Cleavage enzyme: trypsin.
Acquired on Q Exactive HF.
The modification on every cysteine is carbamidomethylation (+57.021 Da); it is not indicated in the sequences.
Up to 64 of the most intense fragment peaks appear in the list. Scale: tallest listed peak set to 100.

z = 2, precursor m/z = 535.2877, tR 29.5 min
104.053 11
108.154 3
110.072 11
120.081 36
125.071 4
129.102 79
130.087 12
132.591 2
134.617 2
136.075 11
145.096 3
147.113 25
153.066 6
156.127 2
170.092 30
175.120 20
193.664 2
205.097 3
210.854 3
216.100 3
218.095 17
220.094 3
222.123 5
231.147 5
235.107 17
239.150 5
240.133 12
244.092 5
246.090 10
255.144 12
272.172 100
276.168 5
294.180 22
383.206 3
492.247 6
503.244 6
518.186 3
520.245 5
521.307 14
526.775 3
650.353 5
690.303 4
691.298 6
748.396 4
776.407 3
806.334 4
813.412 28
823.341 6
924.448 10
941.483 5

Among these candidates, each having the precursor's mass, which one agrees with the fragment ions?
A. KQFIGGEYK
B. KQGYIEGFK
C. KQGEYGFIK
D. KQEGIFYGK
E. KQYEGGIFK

Final answer: E, KQYEGGIFK.

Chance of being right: 99%
Ions assigned:
mz,ion
120.081,Imm-F
129.102,y1-18
130.087,y1-17
136.075,Imm-Y
147.113,y1
239.150,b2-18
240.133,b2-17
244.092,int EGG
294.180,y2
521.307,y5
526.775,p-17^2+
650.353,y6
748.396,a7
776.407,b7
813.412,y7
924.448,y8-17
941.483,y8